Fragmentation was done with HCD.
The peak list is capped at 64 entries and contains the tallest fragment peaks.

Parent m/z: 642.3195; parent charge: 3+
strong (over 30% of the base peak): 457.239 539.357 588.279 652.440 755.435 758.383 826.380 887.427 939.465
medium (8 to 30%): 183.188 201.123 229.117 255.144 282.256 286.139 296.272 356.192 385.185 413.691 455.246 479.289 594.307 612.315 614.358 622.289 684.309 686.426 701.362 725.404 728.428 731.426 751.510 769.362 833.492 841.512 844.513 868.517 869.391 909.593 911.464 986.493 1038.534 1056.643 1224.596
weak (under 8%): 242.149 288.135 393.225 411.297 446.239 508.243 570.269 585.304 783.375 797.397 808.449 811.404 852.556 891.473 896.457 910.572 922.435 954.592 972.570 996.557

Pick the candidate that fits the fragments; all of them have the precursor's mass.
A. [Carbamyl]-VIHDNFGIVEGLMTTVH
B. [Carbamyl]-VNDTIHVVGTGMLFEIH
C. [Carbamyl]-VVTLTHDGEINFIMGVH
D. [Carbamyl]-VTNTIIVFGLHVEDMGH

A, namely [Carbamyl]-VIHDNFGIVEGLMTTVH. Matched b and y fragment ions: 17 for A, 0 for B, 2 for C and 0 for D.

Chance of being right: 99%
Labelled peaks: 201.123 = internal-TV; 229.117 = internal-VE; 255.144 = y2; 286.139 = internal-VEG; 356.192 = y3; 385.185 = b6++; 393.225 = b3; 413.691 = b7++; 457.239 = y4; 570.269 = y5-H2O; 588.279 = y5; 622.289 = b5; 701.362 = y6; 758.383 = y7; 769.362 = b6; 826.380 = b7; 887.427 = y8; 911.464 = a8; 922.435 = b8-NH3; 939.465 = b8; 986.493 = y9; 1038.534 = b9; 1224.596 = b11